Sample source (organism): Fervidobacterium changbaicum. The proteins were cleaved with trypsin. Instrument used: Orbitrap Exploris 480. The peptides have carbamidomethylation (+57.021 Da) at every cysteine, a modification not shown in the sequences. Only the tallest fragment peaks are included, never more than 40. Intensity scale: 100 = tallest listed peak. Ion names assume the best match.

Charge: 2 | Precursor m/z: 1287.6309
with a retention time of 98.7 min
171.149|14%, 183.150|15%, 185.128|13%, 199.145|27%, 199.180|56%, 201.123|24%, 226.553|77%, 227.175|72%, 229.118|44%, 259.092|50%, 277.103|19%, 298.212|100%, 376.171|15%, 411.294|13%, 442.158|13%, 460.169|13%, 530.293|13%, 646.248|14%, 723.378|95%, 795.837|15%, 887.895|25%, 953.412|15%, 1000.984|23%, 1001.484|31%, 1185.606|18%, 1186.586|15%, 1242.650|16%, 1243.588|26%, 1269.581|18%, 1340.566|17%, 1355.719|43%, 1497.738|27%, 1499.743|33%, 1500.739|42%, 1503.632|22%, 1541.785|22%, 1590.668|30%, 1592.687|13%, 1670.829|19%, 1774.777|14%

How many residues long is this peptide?
23 residues in total.

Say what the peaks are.
277.103 is y2, 376.171 is y3, 227.175 is b2, 298.212 is b3, 411.294 is b4, 1185.606 is b10, 1242.650 is b11, 1355.719 is b12, 1541.785 is b13, 1670.829 is b14, 1000.984 is b18²⁺, 259.092 is y2-H2O, 199.180 is a2, 1001.484 is b18²⁺ iso1

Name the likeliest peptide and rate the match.
LIALSYCNIHGLWEGSADVVVEE (secure, 99%)

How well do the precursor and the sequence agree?
theoretical_mz=1287.6309; error=0.0 ppm.